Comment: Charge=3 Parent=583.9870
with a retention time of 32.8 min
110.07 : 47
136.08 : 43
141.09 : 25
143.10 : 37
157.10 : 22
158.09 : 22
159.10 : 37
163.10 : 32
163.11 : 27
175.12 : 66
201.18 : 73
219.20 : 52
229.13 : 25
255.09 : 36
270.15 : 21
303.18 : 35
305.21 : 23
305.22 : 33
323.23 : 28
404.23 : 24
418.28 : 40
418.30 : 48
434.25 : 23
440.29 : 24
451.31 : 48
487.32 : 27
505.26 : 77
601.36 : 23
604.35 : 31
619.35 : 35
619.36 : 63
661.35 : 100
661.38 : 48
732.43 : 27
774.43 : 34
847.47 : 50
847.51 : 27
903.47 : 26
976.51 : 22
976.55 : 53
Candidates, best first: {"[iTRAQ8plex]-LSNLDELGVTTGAR": "near certain, 99%"}
Mods: an iTRAQ 8-plex tag on the N-terminus | Error: -10.5 ppm | Cleavages seen: 9 of 13 | Residues the ladder does not order: S2-N3, L4-D5, E6-L7, G12-A13
Assignments: 175.12 = y1, 303.18 = y3, 404.23 = y4, 505.26 = y5, 604.35 = y6, 661.35 = y7, 418.30 = b1, 619.36 = b3, 847.47 = b5, 158.09 = y1-NH3, 229.13 = y2-NH3, 487.32 = b2-H2O, 601.36 = b3-H2O, 305.21 = whole tag

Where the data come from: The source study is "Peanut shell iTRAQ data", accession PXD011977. The material is from Arachis hypogaea. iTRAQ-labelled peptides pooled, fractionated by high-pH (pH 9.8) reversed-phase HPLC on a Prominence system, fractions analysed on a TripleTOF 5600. Enzymatic digestion was performed using trypsin. MS/MS acquired on TripleTOF 5600.